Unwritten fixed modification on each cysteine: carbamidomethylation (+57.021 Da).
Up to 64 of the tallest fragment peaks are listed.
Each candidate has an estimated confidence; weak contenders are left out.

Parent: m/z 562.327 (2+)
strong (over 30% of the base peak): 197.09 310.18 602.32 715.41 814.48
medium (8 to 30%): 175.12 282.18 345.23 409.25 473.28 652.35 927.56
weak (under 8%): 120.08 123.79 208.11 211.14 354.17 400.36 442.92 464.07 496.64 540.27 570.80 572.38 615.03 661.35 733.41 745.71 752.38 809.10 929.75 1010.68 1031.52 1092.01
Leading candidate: (fo)-APLVLEQGLR
Probability correct: 85%
Close rivals: none of these, probability 15%
Modified residues: formylation on the N-terminus | Molecular formula: C50H86N14O15 | Monoisotopic mass: 1122.6397 Da | Matched intensity: 77% | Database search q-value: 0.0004 | Protein: Hydroxymethylglutaryl-CoA synthase, mitochondrial (Hmgcs2, P54869) | Position in protein: 222-231 | Organism: Mus musculus
Annotation: [(175.12, "y1"), (345.23, "y3"), (473.28, "y4"), (602.32, "y5"), (715.41, "y6"), (814.48, "y7"), (927.56, "y8"), (197.09, "b2"), (310.18, "b3"), (409.25, "b4"), (282.18, "a3"), (211.14, "internal-PL")]

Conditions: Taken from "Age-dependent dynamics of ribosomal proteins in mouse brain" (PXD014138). Organism: Mus musculus. Peptides were produced with trypsin as the protease. Instrument for these spectra: Orbitrap Fusion.